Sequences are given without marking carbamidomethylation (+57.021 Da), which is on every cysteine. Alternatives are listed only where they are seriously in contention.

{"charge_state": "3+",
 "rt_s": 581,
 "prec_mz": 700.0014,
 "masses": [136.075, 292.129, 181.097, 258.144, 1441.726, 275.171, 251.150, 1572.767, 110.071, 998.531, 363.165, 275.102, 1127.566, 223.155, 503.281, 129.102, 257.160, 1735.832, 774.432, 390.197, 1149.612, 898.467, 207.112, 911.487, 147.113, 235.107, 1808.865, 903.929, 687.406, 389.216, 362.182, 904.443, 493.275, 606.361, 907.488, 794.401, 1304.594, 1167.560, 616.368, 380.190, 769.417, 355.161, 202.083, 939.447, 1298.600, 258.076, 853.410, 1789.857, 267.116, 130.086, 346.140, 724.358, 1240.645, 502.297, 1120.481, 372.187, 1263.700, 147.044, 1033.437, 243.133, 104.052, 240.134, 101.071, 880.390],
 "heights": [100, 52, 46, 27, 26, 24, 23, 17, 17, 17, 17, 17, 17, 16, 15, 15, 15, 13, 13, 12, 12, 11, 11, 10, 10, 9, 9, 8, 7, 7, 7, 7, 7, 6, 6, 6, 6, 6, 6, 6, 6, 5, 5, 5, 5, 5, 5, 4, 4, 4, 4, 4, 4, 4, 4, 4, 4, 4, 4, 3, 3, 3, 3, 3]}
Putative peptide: YQAYMSNLESHSAILDQK
Conf.: confident, 99%
Formula: C91H140N24O31S; Calculated mass: 2096.9837 Da; Precursor error: -0.6 ppm; Intensity explained: 68%; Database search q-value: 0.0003; Observed mass: 2096.982 Da
Fragment annotation: 136.075 (Y immonium) | 292.129 (b2) | 258.144 (y2-17) | 1441.726 (y13) | 275.171 (y2) | 1572.767 (y14) | 110.071 (H immonium) | 998.531 (y9) | 363.165 (b3) | 275.102 (b2-17) | 1127.566 (y10) | 503.281 (y4) | 129.102 (y1-18) | 257.160 (y2-18) | 1735.832 (y15) | 774.432 (y7) | 390.197 (y3) | 207.112 (int(AY-28)) | 911.487 (y8) | 147.113 (y1) | 235.107 (int(AY)) | 903.929 (y16(2+)) | 687.406 (y6) | 616.368 (y5) | 202.083 (int(SN)) | 1789.857 (y16-17) | 130.086 (y1-17) | 346.140 (b3-17) | 1240.645 (y11) | 372.187 (y3-18) | 243.133 (int(LE)) | 104.052 (M immonium) | 101.071 (Q immonium)

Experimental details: Enzyme: trypsin. Tandem mass spectra were obtained on Orbitrap Fusion Lumos.